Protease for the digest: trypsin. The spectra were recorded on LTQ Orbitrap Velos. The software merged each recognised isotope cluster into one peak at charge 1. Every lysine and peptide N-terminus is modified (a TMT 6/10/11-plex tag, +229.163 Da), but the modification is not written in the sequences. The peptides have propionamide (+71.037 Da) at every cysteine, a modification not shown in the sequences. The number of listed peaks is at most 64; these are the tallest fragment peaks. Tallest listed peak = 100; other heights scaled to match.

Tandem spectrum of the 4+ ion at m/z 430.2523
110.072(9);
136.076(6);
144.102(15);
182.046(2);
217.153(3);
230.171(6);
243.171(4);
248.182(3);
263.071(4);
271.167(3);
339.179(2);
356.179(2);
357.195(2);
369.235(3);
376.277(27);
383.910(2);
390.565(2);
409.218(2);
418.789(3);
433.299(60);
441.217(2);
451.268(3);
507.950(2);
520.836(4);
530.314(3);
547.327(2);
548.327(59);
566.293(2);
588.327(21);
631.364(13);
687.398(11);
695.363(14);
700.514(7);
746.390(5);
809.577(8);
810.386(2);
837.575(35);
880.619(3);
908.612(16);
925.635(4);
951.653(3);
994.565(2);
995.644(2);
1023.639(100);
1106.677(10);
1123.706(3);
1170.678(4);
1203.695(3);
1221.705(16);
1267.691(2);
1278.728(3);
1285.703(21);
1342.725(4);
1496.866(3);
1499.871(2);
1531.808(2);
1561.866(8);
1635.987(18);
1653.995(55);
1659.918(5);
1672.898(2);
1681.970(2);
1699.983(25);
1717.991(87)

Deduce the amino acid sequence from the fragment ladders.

The precursor at m/z 430.2523, charge 4+, has a neutral mass of 1716.980 Da.

y series, read from the C-terminus, beginning at water plus a proton (19.018):
y1 376.277: +357.259 = K(+229.16)
y2 433.299: +57.022 = G
y3 548.327: +115.028 = D
y4 695.363: +147.036 = M(+15.99)
y5 810.386: +115.023 = D
The whole peptide (MH+) lies 907.60 above the last y ion, matching a stretch of undetermined residues

Here is the b series, read from the N-terminus and starting from a proton (1.007):
b2 700.514: +699.507 = a gap consistent with K(+229.16) + L/I, after taking off the terminal +229.16
b3 837.575: +137.061 = H
b4 908.612: +71.037 = A
b5 1023.639: +115.027 = D
b6 1170.678: +147.039 = M(+15.99)
b7 1285.703: +115.025 = D
b8 1342.725: +57.022 = G
Step from the final b ion to the whole peptide (MH+ - H2O): 357.25 = K(+229.16)

That gives <gap 699.507>HADM[Oxidation]DGK; these steps do not settle the rest.

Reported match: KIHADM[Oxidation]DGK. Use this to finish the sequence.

- [TMT6plex]-K[TMT6plex]I: calculated 699.505, observed 699.507
Whole peptide: calculated 1716.980 Da, measured 1716.980.

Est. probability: 99%
Matched peaks: 110.07 [H immonium], 217.15 [y2^2], 230.17 [cleaved tag], 263.07 [int. DM[Oxidation]], 339.18 [y4-H2O^2], 376.28 [y1], 409.22 [y6-CH4SO^2], 433.30 [y2], 441.22 [y6^2], 530.31 [y3-H2O], 548.33 [y3], 566.29 [y8^2], 631.36 [y4-CH4SO], 695.36 [y4], 700.51 [b2], 746.39 [y5-CH4SO], 809.58 [a3], 810.39 [y5], 837.58 [b3], 880.62 [a4], 908.61 [b4], 995.64 [a5], 1023.64 [b5], 1106.68 [b6-CH4SO], 1170.68 [b6], 1221.71 [b7-CH4SO], 1267.69 [b7-H2O], 1278.73 [b8-CH4SO], 1285.70 [b7], 1342.73 [b8], 1717.99 [p]